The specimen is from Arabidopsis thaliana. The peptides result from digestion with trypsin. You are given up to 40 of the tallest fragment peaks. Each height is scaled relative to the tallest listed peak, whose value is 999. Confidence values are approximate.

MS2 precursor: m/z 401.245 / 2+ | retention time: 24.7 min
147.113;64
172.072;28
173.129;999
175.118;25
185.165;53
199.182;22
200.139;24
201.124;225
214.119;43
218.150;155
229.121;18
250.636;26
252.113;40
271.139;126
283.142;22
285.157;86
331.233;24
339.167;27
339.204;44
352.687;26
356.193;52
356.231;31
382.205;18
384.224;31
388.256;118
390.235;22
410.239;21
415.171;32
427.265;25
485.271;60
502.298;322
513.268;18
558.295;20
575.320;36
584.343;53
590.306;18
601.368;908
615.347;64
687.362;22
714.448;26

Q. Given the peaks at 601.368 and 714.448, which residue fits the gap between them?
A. The distance between the peaks is 113.080, which fits the residue mass of leucine or isoleucine (L/I), 113.084.

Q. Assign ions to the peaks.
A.
m/z 147.113: y1 +K
m/z 218.150: y2 +A
m/z 331.233: y3 +L
m/z 388.256: y4 +G
m/z 502.298: y5 +N
m/z 601.368: y6 +V
m/z 714.448: y7 +L
m/z 201.124: b2 +SL
m/z 584.343: b6
m/z 200.139: y2-H2O
m/z 485.271: y5-NH3
m/z 173.129: a2
m/z 172.072: internal NG
m/z 214.119: internal VN
m/z 271.139: internal VNG
m/z 285.157: internal NGL
m/z 356.193: internal NGLA
m/z 384.224: internal LVNG

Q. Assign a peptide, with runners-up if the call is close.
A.
- SLVNGLAK (confident, 99%)

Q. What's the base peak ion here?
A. m/z: 173.129 | Ion: a2 | Description: the first 2 residues (SL), charge 1+, minus CO

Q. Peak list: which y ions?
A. y1, y2, y3, y4, y5, y6 and y7.

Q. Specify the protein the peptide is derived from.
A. Small ribosomal subunit protein mS86 (rPPR1) (PPR336, Q8LE47), residues 367 to 374; the same sequence is also encoded elsewhere (other genes: 3).